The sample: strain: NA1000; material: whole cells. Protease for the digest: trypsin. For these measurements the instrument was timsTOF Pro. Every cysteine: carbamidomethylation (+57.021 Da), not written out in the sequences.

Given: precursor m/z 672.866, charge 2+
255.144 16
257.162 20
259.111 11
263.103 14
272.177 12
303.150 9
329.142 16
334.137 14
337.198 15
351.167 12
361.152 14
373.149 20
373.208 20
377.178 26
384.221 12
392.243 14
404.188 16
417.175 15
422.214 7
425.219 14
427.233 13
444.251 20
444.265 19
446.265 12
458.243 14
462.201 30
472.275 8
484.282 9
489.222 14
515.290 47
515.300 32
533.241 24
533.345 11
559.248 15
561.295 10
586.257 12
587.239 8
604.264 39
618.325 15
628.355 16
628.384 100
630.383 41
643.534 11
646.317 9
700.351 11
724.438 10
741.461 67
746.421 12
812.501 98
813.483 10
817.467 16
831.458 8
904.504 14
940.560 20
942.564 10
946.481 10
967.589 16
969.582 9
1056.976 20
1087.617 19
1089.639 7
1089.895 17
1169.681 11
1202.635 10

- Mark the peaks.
  444.25 y4, 515.29 y5 +A, 628.38 y6 +L, 741.46 y7 +I, 812.50 y8 +A, 940.56 y9 +Q, 1087.62 y10 +F, 1202.64 y11 +D, 533.24 b5, 604.26 b6 +A, 255.14 y2-NH3, 427.23 y4-NH3, 724.44 y7-NH3, 628.36 y12-H2O++, 586.26 b6-H2O, 587.24 b6-NH3, 263.10 DF internal, 334.14 ADF internal

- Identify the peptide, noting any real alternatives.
  AADFQAILAATPR
Est. probability: 99%

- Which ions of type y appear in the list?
  y4, y5, y6, y7, y8, y9, y10 and y11.

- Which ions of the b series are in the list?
  b5 and b6.

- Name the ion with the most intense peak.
  m/z 628.384 is due to y6, that is, the last 6 residues (LAATPR), charge 1+.